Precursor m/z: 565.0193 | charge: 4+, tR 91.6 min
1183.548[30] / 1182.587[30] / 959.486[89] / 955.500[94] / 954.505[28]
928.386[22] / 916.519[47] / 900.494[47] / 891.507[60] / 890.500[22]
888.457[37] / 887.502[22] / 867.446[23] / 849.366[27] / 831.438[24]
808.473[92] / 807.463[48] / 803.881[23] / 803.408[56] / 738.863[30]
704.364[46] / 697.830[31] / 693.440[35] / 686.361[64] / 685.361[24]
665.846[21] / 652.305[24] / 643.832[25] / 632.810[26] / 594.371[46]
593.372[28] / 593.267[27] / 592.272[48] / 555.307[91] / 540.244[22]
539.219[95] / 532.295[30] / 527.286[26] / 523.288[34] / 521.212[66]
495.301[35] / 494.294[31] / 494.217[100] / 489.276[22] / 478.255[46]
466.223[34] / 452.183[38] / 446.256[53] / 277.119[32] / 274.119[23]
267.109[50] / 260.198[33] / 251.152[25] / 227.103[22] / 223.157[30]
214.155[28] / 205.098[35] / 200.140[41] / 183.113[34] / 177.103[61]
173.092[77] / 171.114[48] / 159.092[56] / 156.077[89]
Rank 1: HEQGSIEM[Oxidation]FEHLVNSNELK
Match confidence: 99%
Other possibilities: nothing close
Mods: oxidation on M8
Elemental formula: C96H149N27O34S
Precursor error: -0.0 ppm
Cleavages seen: 10 of 18
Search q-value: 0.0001
Source protein: Deoxynucleoside triphosphate triphosphohydrolase SAMHD1 (Samhd1, Q60710)
Residues: 265-283
Taxon: Mus musculus
Precursor neutral mass: 2256.048 Da
Order taken from the database: H1-E2, Q3-G4, F9-E10, L12-V13, N14-E17, L18-K19
What each peak is: 260.198 (y2) | 267.109 (b2) | 452.183 (b4) | 521.212 (b5-H2O) | 527.286 (y9++) | 539.219 (b5) | 652.305 (b6) | 704.364 (y6) | 738.863 (y12++) | 916.519 (y8) | 928.386 (b8)

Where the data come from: Organism(s): Mus musculus. Protease for the digest: trypsin. Tandem mass spectra were obtained on Orbitrap Exploris 480 by means of HCD fragmentation.